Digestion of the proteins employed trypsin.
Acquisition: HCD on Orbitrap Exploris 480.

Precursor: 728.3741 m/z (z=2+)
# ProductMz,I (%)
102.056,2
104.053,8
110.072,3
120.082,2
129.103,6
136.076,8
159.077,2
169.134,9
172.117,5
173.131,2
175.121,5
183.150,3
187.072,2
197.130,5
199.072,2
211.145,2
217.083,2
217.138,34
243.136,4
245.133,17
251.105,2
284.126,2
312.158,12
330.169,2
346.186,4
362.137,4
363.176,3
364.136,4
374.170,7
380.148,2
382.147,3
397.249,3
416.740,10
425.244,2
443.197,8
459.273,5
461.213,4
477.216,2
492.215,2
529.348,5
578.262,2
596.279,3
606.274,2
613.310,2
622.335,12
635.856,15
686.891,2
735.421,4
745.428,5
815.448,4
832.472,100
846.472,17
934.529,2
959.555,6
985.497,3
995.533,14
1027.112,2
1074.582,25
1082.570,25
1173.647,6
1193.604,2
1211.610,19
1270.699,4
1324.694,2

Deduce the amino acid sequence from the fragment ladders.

For the precursor at m/z 728.3741 in charge state 2+, the neutral mass is 1454.734 Da.

Take water plus a proton (19.018) as the start and read the y series from the C-terminus:
y1 175.121: +156.103 = R
y3 346.186: +171.065 = a gap consistent with G + N
y4 459.273: +113.087 = L/I
y5 622.335: +163.062 = Y
y6 735.421: +113.086 = L/I
y7 832.472: +97.051 = P
y8 995.533: +163.061 = Y
y9 1082.570: +87.037 = S
y10 1211.610: +129.040 = E
y11 1324.694: +113.084 = L/I
Between the last y ion and the whole peptide (MH+): 131.05 = M

For the b series, read from the N-terminus and start from a proton (1.007):
b2 245.133: +244.126 = a gap consistent with F + P, or L/I + M
b4 461.213: +216.080 = a gap consistent with C + L/I, or D + T, or E + S

Putting the steps together: MLESYPLYL[171.065]R. This is not a full sequence. Read L as L or I.

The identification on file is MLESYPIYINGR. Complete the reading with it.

NG accounts for the 171.065 gap (calc. 171.064).
Whole peptide: calculated 1454.723 Da, measured 1454.734.

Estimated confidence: 0.99
Peak assignments: 102.056 (E immonium) | 104.053 (M immonium) | 136.076 (Y immonium) | 175.121 (y1) | 183.150 (PI-CO internal) | 199.072 (ES-H2O internal) | 211.145 (PI internal) | 217.083 (ES internal) | 217.138 (a2) | 243.136 (LE internal) | 245.133 (b2) | 251.105 (SY internal) | 312.158 (LES-H2O internal) | 330.169 (LES internal) | 346.186 (y3) | 362.137 (ESY-H2O internal) | 380.148 (ESY internal) | 416.740 (y7++) | 443.197 (b4-H2O) | 459.273 (y4) | 461.213 (b4) | 622.335 (y5) | 735.421 (y6) | 815.448 (y7-NH3) | 832.472 (y7) | 995.533 (y8) | 1082.570 (y9) | 1193.604 (y10-H2O) | 1211.610 (y10) | 1324.694 (y11)
Looks chimeric with: GEPVDITTDGLLAR/2 at m/z 728.89, with 187.072 (b2) | 284.126 (b3) | 529.348 (y5) | 745.428 (y7) | 846.472 (y8) | 959.555 (y9) | 1074.582 (y10)